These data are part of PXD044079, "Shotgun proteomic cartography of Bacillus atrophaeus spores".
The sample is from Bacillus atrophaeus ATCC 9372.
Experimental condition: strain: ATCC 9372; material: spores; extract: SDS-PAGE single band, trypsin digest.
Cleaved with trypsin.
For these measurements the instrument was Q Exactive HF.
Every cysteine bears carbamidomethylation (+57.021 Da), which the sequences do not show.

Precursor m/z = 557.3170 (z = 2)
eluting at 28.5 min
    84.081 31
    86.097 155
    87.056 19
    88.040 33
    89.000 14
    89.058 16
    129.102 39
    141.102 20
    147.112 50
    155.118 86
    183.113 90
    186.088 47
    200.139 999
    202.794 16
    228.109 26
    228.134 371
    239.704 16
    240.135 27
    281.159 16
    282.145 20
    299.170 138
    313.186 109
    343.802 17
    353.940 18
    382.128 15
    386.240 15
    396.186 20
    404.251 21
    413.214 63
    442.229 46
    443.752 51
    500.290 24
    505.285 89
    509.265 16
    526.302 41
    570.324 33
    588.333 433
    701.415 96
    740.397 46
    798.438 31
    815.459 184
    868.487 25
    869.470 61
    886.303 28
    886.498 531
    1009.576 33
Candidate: NIANLPSKEK
Conf.: 99%
Calculated monoisotopic mass: 1112.6190 Da | Matched intensity: 86% | Protein match: Oxalate decarboxylase (BATR1942_14555, A0ABN3ZFJ5) | Organism: Bacillus atrophaeus | Neutral mass: 1112.619 Da
Peak annotations:
84.081  immonium K-NH3
86.097  immonium L/I
87.056  a1
129.102  y1-H2O
147.112  y1
186.088  internal AN
200.139  a2
228.134  b2
281.159  b3-H2O
282.145  b3-NH3
299.170  b3
313.186  internal PSK
386.240  y3-H2O
396.186  b4-NH3
404.251  y3
413.214  b4
442.229  internal PSKE
443.752  y8^2+
500.290  y9^2+
509.265  b5-NH3
526.302  b5
570.324  y5-H2O
588.333  y5
701.415  y6
798.438  y7-NH3
815.459  y7
868.487  y8-H2O
869.470  y8-NH3
886.498  y8